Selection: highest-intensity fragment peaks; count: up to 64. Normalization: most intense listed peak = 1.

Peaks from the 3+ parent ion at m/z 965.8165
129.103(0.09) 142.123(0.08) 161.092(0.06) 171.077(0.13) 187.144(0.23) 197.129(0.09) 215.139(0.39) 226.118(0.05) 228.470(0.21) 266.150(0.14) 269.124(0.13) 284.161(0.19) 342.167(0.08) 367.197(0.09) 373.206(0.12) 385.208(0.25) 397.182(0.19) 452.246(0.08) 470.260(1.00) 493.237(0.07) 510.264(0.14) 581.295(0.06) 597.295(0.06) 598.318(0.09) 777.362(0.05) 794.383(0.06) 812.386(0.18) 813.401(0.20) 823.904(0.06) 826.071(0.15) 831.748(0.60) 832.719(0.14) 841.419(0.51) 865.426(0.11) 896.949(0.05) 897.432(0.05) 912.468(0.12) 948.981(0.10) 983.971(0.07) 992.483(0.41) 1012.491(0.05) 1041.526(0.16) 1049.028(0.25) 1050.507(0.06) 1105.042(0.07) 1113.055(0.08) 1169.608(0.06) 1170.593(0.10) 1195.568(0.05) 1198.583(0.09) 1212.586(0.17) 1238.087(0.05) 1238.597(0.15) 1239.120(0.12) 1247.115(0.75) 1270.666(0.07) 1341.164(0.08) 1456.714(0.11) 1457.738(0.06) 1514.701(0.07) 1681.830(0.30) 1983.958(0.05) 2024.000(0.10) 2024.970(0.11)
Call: LTSTPGNQISSQPQGETKEVSQQPPEK [0.99]
Modified residues: none
Precursor mass error: +0.7 ppm
Matched intensity: 69%
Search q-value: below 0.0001
From protein: DNA helicase MCM9 (MCM9, Q9NXL9)
Protein's organism: Homo sapiens
Neutral mass: 2894.428 Da
Residues whose order the peaks leave open: L1-T2, G6-N7, S11-Q12, P13-Q14, G15-E16, S21-Q22, P25-K27
Peak identities: 129.103 y1-H2O; 187.144 a2; 197.129 b2-H2O; 215.139 b2; 226.118 internal QP; 269.124 internal PGN; 284.161 b3-H2O; 373.206 y3; 385.208 b4-H2O; 397.182 internal PGNQ; 452.246 y4-H2O; 470.260 y4; 510.264 internal PGNQI; 581.295 y5-NH3; 597.295 internal PGNQIS; 598.318 y5; 813.401 y7; 841.419 y15^2; 865.426 y24^3; 896.949 y16-NH3^2; 912.468 b9; 948.981 y17^2; 983.971 b19-NH3^2; 992.483 b19^2; 1041.526 y9; 1049.028 y19^2; 1113.055 y20^2; 1169.608 y10; 1198.583 y22^2; 1238.087 y23-H2O^2; 1238.597 y23-NH3^2; 1247.115 y23^2; 1270.666 y11; 1341.164 y25^2; 1456.714 y13; 1681.830 y15; 1983.958 b19

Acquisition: The sample was taken from Homo sapiens. Pull-down of endogenously NeonGreen-tagged DNA polymerase theta (Polθ) from nuclear extracts of HEK-293T knock-in cells to identify its binding partners, compared with the same beads incubated in extracts of untagged parental HEK cells. The study addresses how Polθ repairs DNA double-strand breaks in mitosis and interacts with homologous recombination proteins; three independent experiments were analysed. The sample: strain: HEK-293T; material: nuclear extract; extract: mNeonGreen-Trap immunoprecipitation. Enzyme: trypsin. For these measurements the instrument was Orbitrap Exploris 480 and fragmentation was done by HCD.